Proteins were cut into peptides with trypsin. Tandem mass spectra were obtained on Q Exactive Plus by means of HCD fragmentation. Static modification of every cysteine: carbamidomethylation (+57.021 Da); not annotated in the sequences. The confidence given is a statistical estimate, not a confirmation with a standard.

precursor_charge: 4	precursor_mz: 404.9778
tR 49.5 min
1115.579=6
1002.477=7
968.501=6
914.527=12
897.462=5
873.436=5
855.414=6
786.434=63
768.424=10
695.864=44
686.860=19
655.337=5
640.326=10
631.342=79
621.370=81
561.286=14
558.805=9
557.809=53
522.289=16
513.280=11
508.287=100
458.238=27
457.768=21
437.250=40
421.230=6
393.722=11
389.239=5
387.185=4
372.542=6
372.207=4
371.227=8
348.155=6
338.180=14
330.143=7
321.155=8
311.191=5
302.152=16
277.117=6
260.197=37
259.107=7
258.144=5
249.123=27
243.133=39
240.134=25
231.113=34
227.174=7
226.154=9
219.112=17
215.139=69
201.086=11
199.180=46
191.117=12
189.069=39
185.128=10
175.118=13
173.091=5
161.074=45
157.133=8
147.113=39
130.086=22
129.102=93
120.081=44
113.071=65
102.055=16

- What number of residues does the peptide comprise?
  Residue count: 14.

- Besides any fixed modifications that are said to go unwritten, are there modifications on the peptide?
  None.

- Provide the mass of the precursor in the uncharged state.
  Neutral mass: 1615.882 Da; formula: (m/z − 1.00728) × 4.

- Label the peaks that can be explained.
  147.113 is y1, 260.197 is y2, 389.239 is y3, 561.286 is y5, 786.434 is y7, 393.722 is y7(2+), 914.527 is y8, 457.768 is y8(2+), 522.289 is y9(2+), 557.809 is y10(2+), 372.207 is y10(3+), 631.342 is y11(2+), 421.230 is y11(3+), 695.864 is y12(2+), 227.174 is b2, 129.102 is y1-H2O, 130.086 is y1-NH3, 371.227 is y3-H2O, 768.424 is y7-H2O, 513.280 is y9-H2O(2+), 686.860 is y12-H2O(2+), 199.180 is a2, 330.143 is internal EFA-H2O, 348.155 is internal EFA, 640.326 is internal PKGDEL, 102.055 is imm E, 120.081 is imm F

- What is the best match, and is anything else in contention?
  IIEFAEKPKGDELK (99%)
Likely interfering peptide: GMLAVYR (2+, m/z 405.22): 175.118 is y1, 189.069 is b2, 302.152 is b3, 338.180 is y2, 437.250 is y3, 508.287 is y4, 621.370 is y5